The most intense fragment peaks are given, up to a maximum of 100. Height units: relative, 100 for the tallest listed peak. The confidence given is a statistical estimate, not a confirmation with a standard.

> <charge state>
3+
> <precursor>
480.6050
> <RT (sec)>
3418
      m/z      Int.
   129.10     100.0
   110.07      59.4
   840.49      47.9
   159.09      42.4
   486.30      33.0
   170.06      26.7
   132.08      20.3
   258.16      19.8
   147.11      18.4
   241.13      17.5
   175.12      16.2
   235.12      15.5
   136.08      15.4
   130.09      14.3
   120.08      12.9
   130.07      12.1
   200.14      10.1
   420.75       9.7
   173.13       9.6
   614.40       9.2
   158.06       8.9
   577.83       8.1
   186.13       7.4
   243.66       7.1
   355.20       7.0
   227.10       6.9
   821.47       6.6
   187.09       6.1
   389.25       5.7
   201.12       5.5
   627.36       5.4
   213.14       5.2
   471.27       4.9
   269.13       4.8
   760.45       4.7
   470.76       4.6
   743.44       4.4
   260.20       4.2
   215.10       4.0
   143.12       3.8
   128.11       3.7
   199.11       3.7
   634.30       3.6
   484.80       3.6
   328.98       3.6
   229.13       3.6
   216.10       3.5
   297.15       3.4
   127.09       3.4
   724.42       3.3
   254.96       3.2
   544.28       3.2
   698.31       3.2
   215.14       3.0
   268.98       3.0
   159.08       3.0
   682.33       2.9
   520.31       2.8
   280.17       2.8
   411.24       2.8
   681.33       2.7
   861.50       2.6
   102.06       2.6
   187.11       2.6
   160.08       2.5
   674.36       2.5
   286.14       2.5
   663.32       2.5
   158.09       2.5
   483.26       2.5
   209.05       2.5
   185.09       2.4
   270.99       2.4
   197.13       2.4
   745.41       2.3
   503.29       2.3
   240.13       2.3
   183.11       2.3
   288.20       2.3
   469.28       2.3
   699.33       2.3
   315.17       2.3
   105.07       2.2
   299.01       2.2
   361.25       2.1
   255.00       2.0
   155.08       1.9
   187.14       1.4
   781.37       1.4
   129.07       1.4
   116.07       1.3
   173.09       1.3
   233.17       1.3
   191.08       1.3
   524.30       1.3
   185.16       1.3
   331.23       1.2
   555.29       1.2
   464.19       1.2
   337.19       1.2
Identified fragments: y1 +R = 175.12, y2 +I = 288.20, y3 +T = 389.25, y4 +P = 486.30, y4++ = 243.66, y5 +K = 614.40, y6 +E = 743.44, y7 +P = 840.49, y7++ = 420.75, y8++ +K = 484.80, y9++ +A = 520.31, y10++ +D = 577.83, y11++ +V = 627.36, y1-NH3 = 158.09, y4-NH3 = 469.28, a2 = 258.16, internal VDA = 286.14, internal DAK = 315.17, internal KPE-H2O = 337.19, internal KPE = 355.20, imm(E) = 102.06, imm(W) = 159.09
Candidate: WVDAKPEKPTIR, high
Modified residues: none
Calculated monoisotopic mass: 1438.7932 Da
Precursor error: -0.1 ppm
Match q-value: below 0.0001
Neutral mass: 1438.793 Da
Residues whose order the peaks leave open: none

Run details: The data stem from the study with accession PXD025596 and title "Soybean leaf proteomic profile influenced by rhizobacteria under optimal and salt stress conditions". The sample derives from Glycine max. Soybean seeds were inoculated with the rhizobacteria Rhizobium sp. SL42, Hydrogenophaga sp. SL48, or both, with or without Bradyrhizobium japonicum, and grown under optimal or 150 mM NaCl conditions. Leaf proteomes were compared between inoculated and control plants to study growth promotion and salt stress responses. Sample details: material: leaf; setting: growth chamber, vermiculite; time: 28 days after planting. Enzymatic digestion was performed using trypsin. Instrument: Q Exactive HF.